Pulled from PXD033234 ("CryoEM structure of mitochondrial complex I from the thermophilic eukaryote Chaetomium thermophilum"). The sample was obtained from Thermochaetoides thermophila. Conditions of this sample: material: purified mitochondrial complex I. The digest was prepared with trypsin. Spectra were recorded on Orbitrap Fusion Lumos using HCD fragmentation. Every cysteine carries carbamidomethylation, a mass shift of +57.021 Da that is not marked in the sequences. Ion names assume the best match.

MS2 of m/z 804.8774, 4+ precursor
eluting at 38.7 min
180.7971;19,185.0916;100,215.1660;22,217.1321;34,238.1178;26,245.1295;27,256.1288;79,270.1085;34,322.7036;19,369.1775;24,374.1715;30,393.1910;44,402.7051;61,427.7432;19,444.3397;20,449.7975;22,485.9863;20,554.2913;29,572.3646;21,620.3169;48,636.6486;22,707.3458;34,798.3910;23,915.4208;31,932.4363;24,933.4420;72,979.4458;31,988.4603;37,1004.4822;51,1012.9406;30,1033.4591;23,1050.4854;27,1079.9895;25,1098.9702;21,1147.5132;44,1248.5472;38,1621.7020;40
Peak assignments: y3 +SMR (393.1910), y5 +NL (620.3169), y6 +S (707.3458), y7 2+ +P (402.7051), y8 +E (933.4420), y9 +A (1004.4822), y11 +DE (1248.5472), y14 +PFE (1621.7020), y16 2+ +KN (932.4363), y20 2+ (1147.5132), b2 +SP (185.0916), b3 +A (256.1288), b16 2+ (798.3910), y4-NH3 2+ (245.1295), b3-H2O (238.1178), internal PGD (270.1085), internal PGDV (369.1775), internal PFE (374.1715), internal PGDVGK (554.2913)
Best match: SPAPGDVGKNPFADKNPFEDEAEPSNLSMR - 90%
Explained intensity: 65% | Bonds covered: 12 of 29 | Protein match: Acid phosphatase-like protein (CTHT_0038450, G0S8K9) | Position in protein: 213-242 | Species: Chaetomium thermophilum | Residues whose order the peaks leave open: S1-P2, P4-N10, P11-D14, K15-N16, P17-E19, D20-E21, N26-L27, S28-R30